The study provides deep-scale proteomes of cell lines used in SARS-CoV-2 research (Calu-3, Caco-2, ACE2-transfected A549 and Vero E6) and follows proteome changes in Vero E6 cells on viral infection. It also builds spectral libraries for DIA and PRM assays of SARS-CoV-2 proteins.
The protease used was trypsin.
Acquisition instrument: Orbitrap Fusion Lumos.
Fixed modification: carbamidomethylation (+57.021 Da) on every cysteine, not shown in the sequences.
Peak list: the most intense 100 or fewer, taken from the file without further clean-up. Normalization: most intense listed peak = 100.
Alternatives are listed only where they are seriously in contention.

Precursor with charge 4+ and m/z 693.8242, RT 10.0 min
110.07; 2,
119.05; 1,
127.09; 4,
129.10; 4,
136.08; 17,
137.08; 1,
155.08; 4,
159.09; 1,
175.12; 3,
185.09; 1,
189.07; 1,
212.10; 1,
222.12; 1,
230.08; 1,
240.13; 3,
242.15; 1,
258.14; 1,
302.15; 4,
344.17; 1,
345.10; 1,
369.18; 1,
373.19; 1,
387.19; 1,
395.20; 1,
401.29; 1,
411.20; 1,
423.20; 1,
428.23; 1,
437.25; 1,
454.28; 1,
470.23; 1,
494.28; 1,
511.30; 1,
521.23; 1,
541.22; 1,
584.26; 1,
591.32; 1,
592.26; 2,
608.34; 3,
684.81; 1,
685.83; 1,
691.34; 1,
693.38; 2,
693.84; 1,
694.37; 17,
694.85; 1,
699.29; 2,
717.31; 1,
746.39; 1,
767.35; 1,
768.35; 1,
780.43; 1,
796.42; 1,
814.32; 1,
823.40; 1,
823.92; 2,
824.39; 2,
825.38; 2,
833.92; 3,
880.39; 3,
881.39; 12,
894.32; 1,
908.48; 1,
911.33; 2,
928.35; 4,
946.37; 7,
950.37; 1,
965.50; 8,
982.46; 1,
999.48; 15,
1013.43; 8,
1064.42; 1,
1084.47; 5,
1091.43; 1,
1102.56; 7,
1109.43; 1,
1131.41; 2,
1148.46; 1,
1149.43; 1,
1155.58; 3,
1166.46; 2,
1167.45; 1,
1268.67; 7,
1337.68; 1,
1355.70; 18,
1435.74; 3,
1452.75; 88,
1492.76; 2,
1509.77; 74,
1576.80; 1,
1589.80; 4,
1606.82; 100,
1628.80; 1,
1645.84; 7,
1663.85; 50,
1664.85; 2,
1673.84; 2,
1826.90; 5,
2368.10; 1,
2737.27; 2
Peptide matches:
* EKETNDDNYGPGPSLRPPNVACWR, confident, 99%
Formula: C118H178N36O40S | Error: -1.6 ppm | Bonds covered: 16 of 23 | Order taken from the database: E1-K2, T4-D6, D7-N8, P17-N19, C22-W23
Peak assignments: y1 (175.12), y3 (521.23), y4 (592.26), y5 (691.34), y8 (999.48), y9 (1155.58), y10 (1268.67), y11 (1355.70), y12 (1452.75), y13 (1509.77), y14 (1606.82), y15 (1663.85), y16 (1826.90), b2 (258.14), b3 (387.19), b6 (717.31), b8 (946.37), b9 (1109.43), b10 (1166.46), y2-NH3 (344.17), y8-NH3 (982.46), y11-H2O (1337.68), y13-NH3 (1492.76), y13-H2O++ (746.39), y14-NH3 (1589.80), y15-H2O (1645.84), y15-NH3++ (823.92), y21-H2O (2368.10), b2-H2O (240.13), b3-H2O (369.18), b3-H2O++ (185.09), b4-H2O (470.23), b5-H2O (584.26), b6-H2O (699.29), b7-H2O (814.32), b8-H2O (928.35), b9-H2O (1091.43), b10-H2O (1148.46), b10-NH3 (1149.43), int GP-CO (127.09), int GP (155.08), int PN (212.10), int ND (230.08), int NDD (345.10), int PSLR (454.28), immonium Y (136.08), immonium W (159.09), immonium Y 13C (137.08), y15 13C (1664.85)